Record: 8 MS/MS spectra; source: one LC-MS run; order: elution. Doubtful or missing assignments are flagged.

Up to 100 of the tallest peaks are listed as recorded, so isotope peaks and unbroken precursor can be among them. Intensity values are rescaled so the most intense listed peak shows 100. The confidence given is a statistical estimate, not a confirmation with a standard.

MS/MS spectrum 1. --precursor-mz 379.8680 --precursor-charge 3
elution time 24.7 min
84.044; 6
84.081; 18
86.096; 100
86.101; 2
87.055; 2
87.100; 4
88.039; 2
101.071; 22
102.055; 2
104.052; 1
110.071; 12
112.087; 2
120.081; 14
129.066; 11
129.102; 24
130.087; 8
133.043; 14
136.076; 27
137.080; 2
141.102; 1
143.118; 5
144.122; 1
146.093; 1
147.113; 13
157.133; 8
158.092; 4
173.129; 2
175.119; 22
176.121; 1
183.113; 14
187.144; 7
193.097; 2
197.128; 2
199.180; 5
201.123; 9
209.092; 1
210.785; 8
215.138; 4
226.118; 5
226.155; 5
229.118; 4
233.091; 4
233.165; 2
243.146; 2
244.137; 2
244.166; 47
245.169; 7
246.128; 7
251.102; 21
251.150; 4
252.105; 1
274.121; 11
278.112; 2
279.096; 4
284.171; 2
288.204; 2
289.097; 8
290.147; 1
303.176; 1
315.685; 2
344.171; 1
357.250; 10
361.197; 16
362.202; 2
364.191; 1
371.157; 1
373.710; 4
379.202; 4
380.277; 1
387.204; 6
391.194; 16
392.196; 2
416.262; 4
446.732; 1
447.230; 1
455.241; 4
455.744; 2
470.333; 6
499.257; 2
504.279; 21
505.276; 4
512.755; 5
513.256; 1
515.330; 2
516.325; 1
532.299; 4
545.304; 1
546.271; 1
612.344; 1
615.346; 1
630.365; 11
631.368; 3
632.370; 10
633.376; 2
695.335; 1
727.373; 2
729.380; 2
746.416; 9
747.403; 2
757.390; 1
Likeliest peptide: LN[Deamidated]YNKLTDR - confident, 99%
Taxon: Homo sapiens
Fragment assignments: 86.096: imm(L/I); 136.076: imm(Y); 175.119: y1; 504.279: y4; 84.081: imm(K-NH3); 391.194: y3; 632.370: y5; 746.416: y6; 201.123: a2; 512.755: y8^2+; 455.241: y7^2+; 229.118: b2; 158.092: y1-NH3; 373.710: y6^2+; 87.100: imm(L/I) iso1; 87.055: imm(N); 392.196: y3 iso1; 88.039: imm(D); 747.403: b6; 137.080: imm(Y) iso1; 112.087: imm(R-NH3); 455.744: y7^2+ iso1; 633.376: y5 iso1; 176.121: y1 iso1; 513.256: y8^2+ iso1; 447.230: y7-NH3^2+ iso1; 615.346: y5-NH3; 446.732: y7-NH3^2+; 290.147: y2; 364.191: a3

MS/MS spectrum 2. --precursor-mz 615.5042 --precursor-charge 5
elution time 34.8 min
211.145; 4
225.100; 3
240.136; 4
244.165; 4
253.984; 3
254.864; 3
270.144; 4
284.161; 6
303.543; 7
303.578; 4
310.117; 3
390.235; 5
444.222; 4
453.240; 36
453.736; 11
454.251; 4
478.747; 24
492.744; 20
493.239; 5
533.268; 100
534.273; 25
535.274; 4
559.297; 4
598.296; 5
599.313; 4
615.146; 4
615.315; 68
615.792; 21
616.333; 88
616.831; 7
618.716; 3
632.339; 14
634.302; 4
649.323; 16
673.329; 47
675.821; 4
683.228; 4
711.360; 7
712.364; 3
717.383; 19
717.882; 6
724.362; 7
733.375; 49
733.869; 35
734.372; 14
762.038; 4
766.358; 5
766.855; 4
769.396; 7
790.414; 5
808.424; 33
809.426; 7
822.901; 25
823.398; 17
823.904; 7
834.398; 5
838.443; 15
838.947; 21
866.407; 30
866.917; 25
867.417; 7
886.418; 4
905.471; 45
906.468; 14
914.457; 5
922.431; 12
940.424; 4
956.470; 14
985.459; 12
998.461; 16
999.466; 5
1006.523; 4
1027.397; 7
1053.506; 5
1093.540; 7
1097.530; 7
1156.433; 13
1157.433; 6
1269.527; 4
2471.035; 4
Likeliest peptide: LSSGIHGDEEDEKPLPATVVNDHVPSSSR at M+1 - fairly confident, 90%
Taxon: Homo sapiens
Fragment assignments: 533.268: y5; 733.375: y14^2+; 866.407: y8-H2O; 534.273: y5 iso1; 838.947: y16^2+ iso1; 998.461: y9; 649.323: y12^2+; 838.443: y16^2+; 632.339: y6; 724.362: y14-H2O^2+; 867.417: y8-H2O iso1; 769.396: y7; 1097.530: y10; 284.161: int VPS; 999.466: y9 iso1; 270.144: b3-H2O; 559.297: y16^3+; 1269.527: b12; 535.274: y5 iso2; 310.117: int HGD

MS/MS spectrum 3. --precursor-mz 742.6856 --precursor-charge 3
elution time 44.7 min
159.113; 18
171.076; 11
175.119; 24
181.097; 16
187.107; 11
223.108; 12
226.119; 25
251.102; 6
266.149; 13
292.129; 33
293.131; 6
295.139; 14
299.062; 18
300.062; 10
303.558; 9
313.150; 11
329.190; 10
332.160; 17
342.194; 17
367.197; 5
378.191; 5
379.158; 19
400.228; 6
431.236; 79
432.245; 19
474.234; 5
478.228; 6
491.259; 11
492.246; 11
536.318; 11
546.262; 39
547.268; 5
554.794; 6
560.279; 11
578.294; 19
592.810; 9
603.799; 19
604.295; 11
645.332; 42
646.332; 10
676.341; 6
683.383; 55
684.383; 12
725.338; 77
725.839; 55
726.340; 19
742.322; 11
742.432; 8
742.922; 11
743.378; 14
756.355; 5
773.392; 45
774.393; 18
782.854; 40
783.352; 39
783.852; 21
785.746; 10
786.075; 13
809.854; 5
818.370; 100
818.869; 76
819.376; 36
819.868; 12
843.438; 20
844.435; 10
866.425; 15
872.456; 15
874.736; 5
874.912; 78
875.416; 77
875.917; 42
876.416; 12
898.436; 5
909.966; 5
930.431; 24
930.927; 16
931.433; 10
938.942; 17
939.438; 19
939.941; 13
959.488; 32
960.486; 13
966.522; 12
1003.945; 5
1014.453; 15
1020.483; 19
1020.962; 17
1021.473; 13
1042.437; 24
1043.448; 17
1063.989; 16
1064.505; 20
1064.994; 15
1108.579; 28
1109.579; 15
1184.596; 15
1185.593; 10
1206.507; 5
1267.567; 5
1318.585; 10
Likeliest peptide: VSYQLADGGEPQSVQVDGQAR plus a sodium ion in place of a proton (+21.982 Da), site not determined - fairly confident, 90%
Taxon: Homo sapiens
Fragment assignments: 818.370: y16^2+; 431.236: y4; 874.912: y17^2+; 725.338: y14^2+; 875.416: y17^2+ iso1; 818.869: y16^2+ iso1; 725.839: y14^2+ iso1; 773.392: y7; 875.917: y17^2+ iso2; 645.332: y6; 782.854: y15^2+; 546.262: y5; 783.352: y15^2+ iso1; 819.376: y16^2+ iso2; 292.129: int YQ; 959.488: y9; 226.119: int PQ; 1042.437: b10; 930.431: y18-NH3^2+; 175.119: y1; 783.852: y15^2+ iso2; 726.340: y14^2+ iso2; 1020.483: y19^2+; 939.438: y18^2+ iso1; 379.158: int SYQ; 159.113: a2; 774.393: y7 iso1; 938.942: y18^2+; 332.160: b3-H2O; 1043.448: b10 iso1; 1063.989: y20^2+; 930.927: y18-NH3^2+ iso1; 872.456: y8; 1014.453: a10; 1184.596: y11; 295.139: int PQS-H2O; 939.941: y18^2+ iso2; 960.486: y9 iso1; 223.108: int SY-CO; 876.416: y17^2+ iso3; 313.150: int PQS; 187.107: b2; 492.246: int SYQL; 931.433: y18-NH3^2+ iso2; 1185.593: y11 iso1; 646.332: y6 iso1; 1318.585: y12-NH3; 592.810: y11^2+; 478.228: b4; 293.131: int YQ iso1; 251.102: int SY; 547.268: y5 iso1; 1267.567: b12; 809.854: y16-NH3^2+; 378.191: y7-H2O^2+; 756.355: y7-NH3

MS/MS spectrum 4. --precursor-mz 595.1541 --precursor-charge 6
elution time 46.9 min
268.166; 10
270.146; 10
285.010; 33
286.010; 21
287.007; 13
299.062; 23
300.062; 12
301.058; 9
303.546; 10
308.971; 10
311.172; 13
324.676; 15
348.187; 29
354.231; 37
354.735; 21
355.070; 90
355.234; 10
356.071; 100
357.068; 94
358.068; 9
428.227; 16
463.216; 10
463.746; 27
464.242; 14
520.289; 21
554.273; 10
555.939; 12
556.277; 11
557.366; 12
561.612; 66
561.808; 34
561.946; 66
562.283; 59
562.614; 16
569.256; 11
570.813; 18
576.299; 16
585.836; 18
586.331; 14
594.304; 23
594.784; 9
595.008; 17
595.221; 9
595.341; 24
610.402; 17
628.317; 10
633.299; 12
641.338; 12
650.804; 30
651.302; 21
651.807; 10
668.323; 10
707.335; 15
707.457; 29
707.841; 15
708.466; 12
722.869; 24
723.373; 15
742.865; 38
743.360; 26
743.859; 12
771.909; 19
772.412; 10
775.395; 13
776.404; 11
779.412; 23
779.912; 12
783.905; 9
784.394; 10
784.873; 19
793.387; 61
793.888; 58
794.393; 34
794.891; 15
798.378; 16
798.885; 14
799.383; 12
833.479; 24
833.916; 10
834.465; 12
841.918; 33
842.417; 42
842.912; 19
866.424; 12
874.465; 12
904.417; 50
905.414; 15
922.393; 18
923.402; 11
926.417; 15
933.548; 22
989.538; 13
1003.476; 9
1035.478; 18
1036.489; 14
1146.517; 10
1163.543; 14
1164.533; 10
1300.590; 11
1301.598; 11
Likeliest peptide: HVGPVHVEALTVPEEEKPSEPPTATPEPPIKPR at M+1 - leaning, 80%
Fragment assignments: 354.231: y6^2+; 561.808: b11-H2O^2+; 707.457: y6; 463.746: b9^2+; 933.548: y8; 354.735: y6^2+ iso1; 520.289: b10^2+; 570.813: b11^2+; 610.402: y5; 428.227: b8^2+; 708.466: y6 iso1; 355.234: y6^2+ iso2

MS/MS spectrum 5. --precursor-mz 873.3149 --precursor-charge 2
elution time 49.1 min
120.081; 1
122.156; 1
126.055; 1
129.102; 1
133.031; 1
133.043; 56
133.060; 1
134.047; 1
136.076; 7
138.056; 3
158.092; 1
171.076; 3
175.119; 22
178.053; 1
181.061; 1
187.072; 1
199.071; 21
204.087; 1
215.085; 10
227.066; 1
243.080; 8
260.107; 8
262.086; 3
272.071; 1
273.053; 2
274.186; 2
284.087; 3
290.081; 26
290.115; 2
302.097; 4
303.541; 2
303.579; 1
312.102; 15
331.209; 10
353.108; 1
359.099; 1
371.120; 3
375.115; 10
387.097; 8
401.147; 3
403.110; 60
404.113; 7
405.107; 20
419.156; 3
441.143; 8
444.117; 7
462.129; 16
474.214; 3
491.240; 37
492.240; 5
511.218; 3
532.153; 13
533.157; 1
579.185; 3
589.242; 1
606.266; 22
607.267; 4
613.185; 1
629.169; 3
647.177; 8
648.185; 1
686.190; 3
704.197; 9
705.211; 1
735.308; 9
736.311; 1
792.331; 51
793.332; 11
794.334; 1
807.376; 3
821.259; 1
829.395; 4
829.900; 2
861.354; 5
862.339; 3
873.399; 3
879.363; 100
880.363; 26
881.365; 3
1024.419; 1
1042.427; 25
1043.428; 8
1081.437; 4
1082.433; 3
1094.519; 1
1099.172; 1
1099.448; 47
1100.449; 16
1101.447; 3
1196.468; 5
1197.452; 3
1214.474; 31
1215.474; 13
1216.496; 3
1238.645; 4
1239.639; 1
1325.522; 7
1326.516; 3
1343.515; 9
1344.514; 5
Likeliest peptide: C[Pyro-carbamidomethyl]VC[Carbamidomethyl]EDGYSGEDC[Carbamidomethyl]GVR - leaning, 75%
Fragment assignments: 879.363: y8; 403.110: b3; 133.043: imm(C(cam)); 792.331: y7; 1099.448: y10; 491.240: y4; 1214.474: y11; 880.363: y8 iso1; 290.081: int C[Carbamidomethyl]E; 1042.427: y9; 175.119: y1; 606.266: y5; 405.107: int C[Carbamidomethyl]ED; 1100.449: y10 iso1; 462.129: int C[Carbamidomethyl]EDG; 1215.474: y11 iso1; 532.153: b4; 793.332: y7 iso1; 331.209: y3; 375.115: a3; 215.085: a2; 1343.515: y12; 735.308: y6; 704.197: b6; 387.097: int C[Carbamidomethyl]ED-H2O; 1043.428: y9 iso1; 647.177: b5; 260.107: int VC[Carbamidomethyl]; 243.080: b2; 404.113: b3 iso1; 136.076: imm(Y); 1344.514: y12 iso1; 492.240: y4 iso1; 861.354: y8-H2O; 1196.468: y11-H2O; 302.097: int EDG; 607.267: y5 iso1; 1081.437: y10-H2O; 881.365: y8 iso2; 1197.452: y11-NH3; 262.086: int C[Carbamidomethyl]E-CO; 862.339: y8-NH3; 1082.433: y10-H2O iso1; 629.169: b5-H2O; 474.214: y4-NH3; 686.190: b6-H2O; 284.087: int EDG-H2O; 1101.447: y10 iso2; 274.186: y2; 1024.419: y9-H2O; 794.334: y7 iso2; 272.071: int C[Carbamidomethyl]E-H2O; 589.242: y5-NH3; 533.157: b4 iso1; 158.092: y1-NH3; 134.047: imm(C(cam)) iso1; 736.311: y6 iso1; 648.185: b5 iso1; 187.072: int GE

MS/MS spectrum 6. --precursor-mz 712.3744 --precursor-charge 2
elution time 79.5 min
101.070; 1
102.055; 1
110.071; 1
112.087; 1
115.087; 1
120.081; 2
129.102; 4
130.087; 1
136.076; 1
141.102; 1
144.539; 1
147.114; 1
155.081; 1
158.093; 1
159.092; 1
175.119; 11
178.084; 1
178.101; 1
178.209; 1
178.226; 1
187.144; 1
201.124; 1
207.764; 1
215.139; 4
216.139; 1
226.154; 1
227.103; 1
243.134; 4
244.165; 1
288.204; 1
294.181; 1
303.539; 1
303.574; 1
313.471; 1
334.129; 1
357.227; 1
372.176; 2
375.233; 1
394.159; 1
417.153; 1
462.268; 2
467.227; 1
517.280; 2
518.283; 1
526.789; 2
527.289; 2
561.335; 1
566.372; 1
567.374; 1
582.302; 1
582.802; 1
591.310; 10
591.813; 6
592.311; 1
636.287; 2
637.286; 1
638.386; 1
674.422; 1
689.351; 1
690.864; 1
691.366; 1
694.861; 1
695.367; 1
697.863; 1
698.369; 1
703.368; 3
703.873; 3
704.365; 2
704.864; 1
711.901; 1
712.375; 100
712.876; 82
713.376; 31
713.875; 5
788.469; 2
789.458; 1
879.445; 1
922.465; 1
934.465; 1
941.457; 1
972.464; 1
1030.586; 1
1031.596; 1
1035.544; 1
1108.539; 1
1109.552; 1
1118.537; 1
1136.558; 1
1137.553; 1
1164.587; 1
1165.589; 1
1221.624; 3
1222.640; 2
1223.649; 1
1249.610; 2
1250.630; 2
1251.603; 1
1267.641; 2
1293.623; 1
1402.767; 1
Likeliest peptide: LEELENLVSSLR plus a sodium ion in place of a proton (+21.982 Da), site not determined - fairly confident, 90%
Taxon: Homo sapiens
Fragment assignments: 712.375: p^2+; 712.876: p^2+ iso1; 713.376: p^2+ iso2; 175.119: y1; 591.310: y10^2+; 591.813: y10^2+ iso1; 713.875: p^2+ iso3; 215.139: a2; 243.134: b2; 703.873: p-NH3^2+; 703.368: p-H2O^2+; 788.469: y7; 462.268: y4; 636.287: b5; 158.093: y1-NH3; 375.233: y3; 201.124: int SL; 561.335: y5; 1164.587: y10-NH3; 1165.589: y10-NH3 iso1; 674.422: y6; 102.055: imm(E); 1030.586: y9; 592.311: y10^2+ iso2; 394.159: b3; 288.204: y2; 112.087: imm(R-NH3); 1136.558: b10; 582.302: y10-H2O^2+; 1031.596: y9 iso1; 1118.537: b10-H2O; 637.286: b5 iso1; 1293.623: y11-NH3; 357.227: y3-H2O; 1137.553: b10 iso1; 582.802: y10-H2O^2+ iso1

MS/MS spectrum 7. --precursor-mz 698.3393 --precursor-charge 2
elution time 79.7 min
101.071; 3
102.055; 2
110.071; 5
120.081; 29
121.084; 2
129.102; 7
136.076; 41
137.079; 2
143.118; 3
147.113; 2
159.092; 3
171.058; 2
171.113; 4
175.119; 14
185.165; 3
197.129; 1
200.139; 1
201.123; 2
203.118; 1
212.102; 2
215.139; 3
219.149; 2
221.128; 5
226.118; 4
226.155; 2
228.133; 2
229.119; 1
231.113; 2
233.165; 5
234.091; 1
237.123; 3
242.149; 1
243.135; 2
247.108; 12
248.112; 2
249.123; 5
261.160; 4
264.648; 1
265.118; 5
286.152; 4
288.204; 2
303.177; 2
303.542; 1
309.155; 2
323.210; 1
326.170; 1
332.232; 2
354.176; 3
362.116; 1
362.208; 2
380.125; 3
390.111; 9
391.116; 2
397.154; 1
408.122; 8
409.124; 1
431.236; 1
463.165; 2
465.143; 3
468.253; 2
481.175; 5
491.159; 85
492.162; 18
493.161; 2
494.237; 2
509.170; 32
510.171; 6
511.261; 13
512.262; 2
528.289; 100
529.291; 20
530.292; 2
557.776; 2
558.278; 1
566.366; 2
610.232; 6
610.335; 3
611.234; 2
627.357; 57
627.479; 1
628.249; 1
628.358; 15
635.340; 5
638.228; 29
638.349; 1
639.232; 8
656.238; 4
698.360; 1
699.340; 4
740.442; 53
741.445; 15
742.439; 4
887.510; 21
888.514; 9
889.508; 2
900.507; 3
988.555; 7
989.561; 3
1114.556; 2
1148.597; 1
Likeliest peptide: C[Pyro-carbamidomethyl]TYTFIVPQQR - leaning, 70%
Fragment assignments: 528.289: y4; 491.159: b4-H2O; 627.357: y5; 740.442: y6; 136.076: imm(Y); 509.170: b4; 120.081: imm(F); 638.228: b5-H2O; 887.510: y7; 529.291: y4 iso1; 492.162: b4-H2O iso1; 741.445: y6 iso1; 628.358: y5 iso1; 175.119: y1; 511.261: y4-NH3; 247.108: int TY-H2O; 888.514: y7 iso1; 390.111: b3-H2O; 639.232: b5-H2O iso1; 408.122: b3; 988.555: y8; 510.171: b4 iso1; 221.128: int TF-CO; 249.123: int TF; 481.175: a4; 233.165: int FI-CO; 265.118: int TY; 286.152: y2-NH3; 226.118: int PQ; 656.238: b5; 261.160: int FI; 354.176: int PQQ; 237.123: int TY-CO; 380.125: a3; 610.335: y5-NH3; 989.561: y8 iso1; 101.071: imm(Q); 303.177: y2; 493.161: b4-H2O iso2; 121.084: imm(F) iso1; 512.262: y4-NH3 iso1; 137.079: imm(Y) iso1; 530.292: y4 iso2; 362.208: y6-NH3^2+; 231.113: int TF-H2O; 391.116: b3-H2O iso1; 248.112: int TY-H2O iso1; 409.124: b3 iso1; 431.236: y3; 197.129: int VP

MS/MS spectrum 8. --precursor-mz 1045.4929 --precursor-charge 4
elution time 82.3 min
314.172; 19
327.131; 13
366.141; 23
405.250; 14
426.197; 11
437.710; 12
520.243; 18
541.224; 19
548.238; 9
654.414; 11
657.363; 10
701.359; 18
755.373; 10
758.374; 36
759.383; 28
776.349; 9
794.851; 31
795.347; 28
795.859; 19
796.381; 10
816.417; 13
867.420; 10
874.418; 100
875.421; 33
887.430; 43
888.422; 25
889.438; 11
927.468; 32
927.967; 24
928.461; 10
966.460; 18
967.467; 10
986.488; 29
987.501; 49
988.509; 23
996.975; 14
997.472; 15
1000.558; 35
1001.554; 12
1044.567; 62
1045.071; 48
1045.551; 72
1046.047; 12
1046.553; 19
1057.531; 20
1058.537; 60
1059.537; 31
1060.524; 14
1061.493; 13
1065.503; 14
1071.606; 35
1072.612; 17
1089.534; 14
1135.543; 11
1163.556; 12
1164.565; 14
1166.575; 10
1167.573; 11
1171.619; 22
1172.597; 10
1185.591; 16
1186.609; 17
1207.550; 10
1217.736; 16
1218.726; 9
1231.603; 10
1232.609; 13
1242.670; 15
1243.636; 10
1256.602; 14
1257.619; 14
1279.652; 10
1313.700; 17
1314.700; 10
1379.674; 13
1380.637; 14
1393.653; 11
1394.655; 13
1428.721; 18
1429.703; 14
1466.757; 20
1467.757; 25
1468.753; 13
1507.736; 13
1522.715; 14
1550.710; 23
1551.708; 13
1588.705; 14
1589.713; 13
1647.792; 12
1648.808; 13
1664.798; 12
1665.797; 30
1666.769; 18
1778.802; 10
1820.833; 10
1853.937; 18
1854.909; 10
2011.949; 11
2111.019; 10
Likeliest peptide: FEDGVLDPDYPRN[Deamidated]ISDGFDGIPDNVDAALALPAHSYSGR at M+2 - leaning, 70%; else FEDGVLDPDYPRNISDGFDGIPDNVDAALALPAHSYSGR at M+3 - doubtful, 15%
Taxon: Homo sapiens
Fragment assignments, assuming the first: 874.418: y8; 1058.537: y10; 987.501: y9; 875.421: y8 iso1; 927.468: y18^2+; 1059.537: y10 iso1; 927.967: y18^2+ iso1; 988.509: y9 iso1; 1171.619: y11; 541.224: int PDNVD; 1853.937: y18; 520.243: a5; 1428.721: y14; 1313.700: y13; 1242.670: y12; 327.131: int PDN; 1061.493: y21-NH3^2+; 1163.556: y23-NH3^2+; 437.710: y8^2+; 426.197: int PDNV; 928.461: y18^2+ iso2; 657.363: y13^2+; 1314.700: y13 iso1; 548.238: b5; 776.349: b7

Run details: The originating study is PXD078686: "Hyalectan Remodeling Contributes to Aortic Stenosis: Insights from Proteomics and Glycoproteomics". This sample is of Homo sapiens origin. Experimental condition: material: aortic valve leaflet; extract: 4 M guanidine hydrochloride extract (core matrisome), deglycosylated. Enzyme: trypsin. Measured on Q Exactive HF (HCD).